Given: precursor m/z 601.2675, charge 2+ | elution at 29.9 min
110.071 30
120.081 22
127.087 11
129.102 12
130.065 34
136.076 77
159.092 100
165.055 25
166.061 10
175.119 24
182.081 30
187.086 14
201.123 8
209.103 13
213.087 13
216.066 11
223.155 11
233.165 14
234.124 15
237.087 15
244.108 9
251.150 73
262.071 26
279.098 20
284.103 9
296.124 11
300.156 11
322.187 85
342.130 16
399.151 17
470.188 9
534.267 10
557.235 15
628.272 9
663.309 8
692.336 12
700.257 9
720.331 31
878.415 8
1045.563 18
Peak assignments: 110.07 imm. H, 136.08 imm. Y, 159.09 imm. W, 182.08 y1, 209.10 int. HA, 213.09 int. PD, 223.16 a2, 244.11 int. GW, 251.15 b2, 279.10 y2-NH3, 296.12 y2, 322.19 b3, 342.13 int. PDE, 399.15 int. PDEG, 534.27 b5, 663.31 b6, 692.34 a7, 720.33 b7
Rank 1: LHAPDEGWNY 99%
Precursor error: +0.4 ppm; Backbone bonds with an ion: 7 of 9; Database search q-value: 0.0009; From protein: TAR DNA-binding protein 43 (O3P69_004871, A0AAW0UEX8); Organism: Scylla paramamosain; Precursor neutral mass: 1200.520 Da; Termini: one end was not made by the enzyme

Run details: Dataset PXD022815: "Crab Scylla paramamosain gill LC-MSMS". Biological source: Scylla paramamosain. The proteins underwent trypsin digestion. MS instrument: Orbitrap Fusion Lumos | fragmentation: HCD.